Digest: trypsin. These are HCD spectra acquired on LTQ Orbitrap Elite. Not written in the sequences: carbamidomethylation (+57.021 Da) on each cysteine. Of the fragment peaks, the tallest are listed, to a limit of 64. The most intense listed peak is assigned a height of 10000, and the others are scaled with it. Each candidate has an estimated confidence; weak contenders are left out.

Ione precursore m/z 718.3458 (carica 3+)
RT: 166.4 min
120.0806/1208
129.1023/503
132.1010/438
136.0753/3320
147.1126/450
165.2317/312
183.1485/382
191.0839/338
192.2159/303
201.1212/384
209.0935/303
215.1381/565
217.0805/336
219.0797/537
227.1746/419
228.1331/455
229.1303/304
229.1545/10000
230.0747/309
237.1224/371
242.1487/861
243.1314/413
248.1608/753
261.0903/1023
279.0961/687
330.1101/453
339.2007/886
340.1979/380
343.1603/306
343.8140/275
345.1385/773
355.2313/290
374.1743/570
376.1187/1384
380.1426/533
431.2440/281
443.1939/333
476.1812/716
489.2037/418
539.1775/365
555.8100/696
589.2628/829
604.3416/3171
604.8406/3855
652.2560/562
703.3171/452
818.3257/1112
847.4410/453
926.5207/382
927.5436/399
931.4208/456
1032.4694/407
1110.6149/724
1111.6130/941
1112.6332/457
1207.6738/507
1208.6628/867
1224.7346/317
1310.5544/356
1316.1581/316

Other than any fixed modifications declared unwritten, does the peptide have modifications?
None to report.

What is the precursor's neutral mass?
Result 2152.016 Da; calc: (m/z − 1.00728) × 3.

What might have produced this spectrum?
MSEQLNDLTYDMEILQPL
Posterior probability: 99%

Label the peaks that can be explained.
{"132.1010": "y1", "136.0753": "immonium Y", "191.0839": "a2", "219.0797": "b2", "229.1545": "y2", "330.1101": "b3-H2O", "339.2007": "y3-H2O", "343.1603": "int LND", "345.1385": "int SEQ", "355.2313": "int ILQ", "374.1743": "int MEI", "376.1187": "int DME", "380.1426": "int TYD", "476.1812": "b4", "489.2037": "int DMEI", "539.1775": "int YDME", "589.2628": "b5", "703.3171": "b6", "818.3257": "b7", "931.4208": "b8", "1032.4694": "b9", "1310.5544": "b11"}

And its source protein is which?
Multimerin-1 (MMRN1, Q13201), residues 635 to 652.

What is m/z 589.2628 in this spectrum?
The peak at m/z 589.2628 is assigned to b5, which represents the first 5 residues (MSEQL), charge 1+.